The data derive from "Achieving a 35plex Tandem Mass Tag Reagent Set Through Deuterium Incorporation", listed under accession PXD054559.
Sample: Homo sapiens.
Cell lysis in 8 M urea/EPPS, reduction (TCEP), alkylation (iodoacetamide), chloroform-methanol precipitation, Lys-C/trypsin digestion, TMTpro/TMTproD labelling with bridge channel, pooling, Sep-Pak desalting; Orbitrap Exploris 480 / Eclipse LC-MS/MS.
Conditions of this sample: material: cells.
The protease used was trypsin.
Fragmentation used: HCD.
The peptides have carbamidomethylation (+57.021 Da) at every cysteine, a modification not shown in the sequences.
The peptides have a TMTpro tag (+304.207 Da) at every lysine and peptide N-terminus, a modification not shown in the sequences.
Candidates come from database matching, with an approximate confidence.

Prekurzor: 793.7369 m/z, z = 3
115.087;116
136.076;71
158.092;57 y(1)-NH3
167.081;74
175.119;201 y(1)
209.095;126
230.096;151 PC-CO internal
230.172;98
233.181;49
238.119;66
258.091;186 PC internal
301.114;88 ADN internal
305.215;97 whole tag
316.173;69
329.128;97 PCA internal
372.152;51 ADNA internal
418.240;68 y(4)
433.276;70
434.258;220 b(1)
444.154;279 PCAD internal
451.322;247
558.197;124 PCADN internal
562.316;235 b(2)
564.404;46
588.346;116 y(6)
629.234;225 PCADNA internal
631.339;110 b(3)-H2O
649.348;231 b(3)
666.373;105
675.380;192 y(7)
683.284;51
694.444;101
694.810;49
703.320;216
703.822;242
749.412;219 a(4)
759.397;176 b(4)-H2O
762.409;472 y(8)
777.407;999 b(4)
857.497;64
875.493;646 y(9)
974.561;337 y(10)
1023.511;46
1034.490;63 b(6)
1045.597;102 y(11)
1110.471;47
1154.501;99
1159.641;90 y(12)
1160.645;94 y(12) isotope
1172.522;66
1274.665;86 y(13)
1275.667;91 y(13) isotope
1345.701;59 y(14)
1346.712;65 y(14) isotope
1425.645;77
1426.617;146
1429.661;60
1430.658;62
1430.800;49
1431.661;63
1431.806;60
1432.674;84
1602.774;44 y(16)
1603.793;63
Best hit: EQSQPCADNAVLSSGLTAAR, secure, 99%
PTMs: only the fixed ones; Molecular formula: C91[13C]7H164N28[15N]2O36S; Theoretical neutral mass: 2378.1821 Da; Precursor mass error: +2.9 ppm; Explained intensity: 69%; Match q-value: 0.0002; Source protein: Casein kinase II subunit alpha' (CSNK2A2, P19784); Observed mass: 2378.189 Da; Order not fixed by the main ion series: P5-C6, G15-L16, T17-A19